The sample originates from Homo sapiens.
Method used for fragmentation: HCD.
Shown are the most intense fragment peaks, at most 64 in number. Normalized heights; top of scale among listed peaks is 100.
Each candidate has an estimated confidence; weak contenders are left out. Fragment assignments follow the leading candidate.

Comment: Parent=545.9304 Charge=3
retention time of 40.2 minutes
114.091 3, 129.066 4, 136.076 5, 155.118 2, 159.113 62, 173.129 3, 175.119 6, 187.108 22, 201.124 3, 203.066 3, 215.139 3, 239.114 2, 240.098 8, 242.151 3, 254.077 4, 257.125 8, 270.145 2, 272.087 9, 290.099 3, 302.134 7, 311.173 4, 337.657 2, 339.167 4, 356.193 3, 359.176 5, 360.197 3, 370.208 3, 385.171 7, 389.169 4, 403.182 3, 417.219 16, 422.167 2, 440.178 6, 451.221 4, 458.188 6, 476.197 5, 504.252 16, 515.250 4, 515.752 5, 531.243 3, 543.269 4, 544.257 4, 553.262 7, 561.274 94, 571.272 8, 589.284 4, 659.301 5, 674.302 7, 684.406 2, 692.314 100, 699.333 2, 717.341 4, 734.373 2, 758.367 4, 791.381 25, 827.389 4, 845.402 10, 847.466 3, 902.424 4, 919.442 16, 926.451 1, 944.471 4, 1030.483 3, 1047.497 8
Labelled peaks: 175.12 y1 +R; 360.20 y3 +GQ; 417.22 y4 +G; 504.25 y5 +S; 561.27 y6 +G; 692.31 y7 +M; 791.38 y8 +V; 919.44 y9 +Q; 1047.50 y10 +Q; 187.11 b2 +SV; 302.13 b3 +D; 389.17 b4 +S; 476.20 b5 +S; 589.28 b6 +I; 717.34 b7 +Q; 845.40 b8 +Q; 944.47 b9 +V; 543.27 y6-H2O; 674.30 y7-H2O; 337.66 y7-H2O(2+); 902.42 y9-NH3; 451.22 y9-H2O(2+); 1030.48 y10-NH3; 515.25 y10-H2O(2+); 458.19 b5-H2O; 571.27 b6-H2O; 699.33 b7-H2O; 827.39 b8-H2O; 926.45 b9-H2O; 159.11 a2; 173.13 internal-SI-CO; 201.12 internal-SI; 203.07 internal-DS; 242.15 internal-IQ; 257.13 internal-QQ; 272.09 internal-DSS-H2O; 290.10 internal-DSS; 356.19 internal-QQV; 359.18 internal-QVM; 370.21 internal-IQQ; 403.18 internal-DSSI
First choice: SVDSSIQQVMGSGGQR - very strong
Modified residues: none; Elemental formula: C64H110N22O26S; Calculated mass: 1634.7682 Da; Mass error: +0.7 ppm; From protein: GA-binding protein subunit beta-2 (GABPB2, Q8TAK5); Residues: 256-271; Organism: Homo sapiens; Observed mass: 1634.769 Da; Order taken from the database: S1-V2, G14-Q15